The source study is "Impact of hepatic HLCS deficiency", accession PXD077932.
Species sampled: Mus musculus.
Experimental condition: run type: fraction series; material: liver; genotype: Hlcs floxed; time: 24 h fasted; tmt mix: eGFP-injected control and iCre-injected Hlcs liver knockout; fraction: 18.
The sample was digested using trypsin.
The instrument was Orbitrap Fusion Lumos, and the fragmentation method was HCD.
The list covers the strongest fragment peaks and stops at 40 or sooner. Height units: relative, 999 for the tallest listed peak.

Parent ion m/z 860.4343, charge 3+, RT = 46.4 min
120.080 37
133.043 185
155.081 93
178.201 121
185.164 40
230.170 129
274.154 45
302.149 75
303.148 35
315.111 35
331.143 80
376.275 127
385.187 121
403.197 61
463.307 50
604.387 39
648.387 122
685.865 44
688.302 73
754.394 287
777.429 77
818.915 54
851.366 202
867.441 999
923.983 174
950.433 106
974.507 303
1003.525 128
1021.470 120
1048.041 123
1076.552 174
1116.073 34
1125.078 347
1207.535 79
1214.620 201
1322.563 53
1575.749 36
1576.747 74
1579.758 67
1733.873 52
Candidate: LGC(cam)PGFTLPEHRPNPEEGGASK(tmt) 0.99
Elemental formula: C109[13C]4H176N31[15N]O35S; Theoretical neutral mass: 2578.2801 Da; Mass error: +0.4 ppm; Explained intensity: 77%; Backbone bonds with an ion: 15 of 21; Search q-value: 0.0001; Source protein: Glutamate--cysteine ligase catalytic subunit (Gclc, P97494); Precursor neutral mass: 2578.281 Da; Residues the ladder does not order: L1-C3, P13-N14, P15-E16, G18-A20
Interpreted peaks: {"immonium F": 120.080, "immonium C(cam)": 133.043, "internal PG": 155.081, "whole tag": 230.170, "internal PGF": 302.149, "a3": 303.148, "internal GC(cam)P": 315.111, "b3": 331.143, "y1": 376.275, "internal PGFT": 403.197, "y2": 463.307, "y5": 648.387, "y11(2+)": 685.865, "y12(2+)": 754.394, "y6": 777.429, "y13(2+)": 818.915, "y14(2+)": 867.441, "y15(2+)": 923.983, "y16(2+)": 974.507, "y8": 1003.525, "y17(2+)": 1048.041, "y18(2+)": 1076.552, "y19-H2O(2+)": 1116.073, "y19(2+)": 1125.078, "y10": 1214.620, "y14": 1733.873}